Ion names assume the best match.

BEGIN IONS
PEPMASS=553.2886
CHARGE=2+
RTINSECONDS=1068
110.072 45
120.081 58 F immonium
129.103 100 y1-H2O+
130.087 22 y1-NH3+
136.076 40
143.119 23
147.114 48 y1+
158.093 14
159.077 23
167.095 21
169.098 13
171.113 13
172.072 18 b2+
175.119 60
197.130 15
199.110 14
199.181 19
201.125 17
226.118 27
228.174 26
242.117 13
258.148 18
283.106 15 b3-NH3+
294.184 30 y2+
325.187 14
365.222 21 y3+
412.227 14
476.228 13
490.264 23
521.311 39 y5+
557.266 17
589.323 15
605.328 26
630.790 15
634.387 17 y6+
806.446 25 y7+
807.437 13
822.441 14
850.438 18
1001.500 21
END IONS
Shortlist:
* NGQD[+57.0215]LGVAFK, 90%
Modified residues: carbamidomethylation on D4; Molecular formula: C48H76N14O16; Monoisotopic mass: 1104.5564 Da; Intensity explained: 39%; Bonds covered: 7 of 9; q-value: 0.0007; Species: Homo sapiens; Precursor neutral mass: 1104.563 Da; Residues whose order the peaks leave open: N1-G2, G6-V7

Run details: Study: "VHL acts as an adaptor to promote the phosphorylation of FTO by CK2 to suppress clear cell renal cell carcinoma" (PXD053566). Sample from Homo sapiens. Peptides were produced with trypsin as the protease. Tandem mass spectra were obtained on Q Exactive HF by means of HCD fragmentation.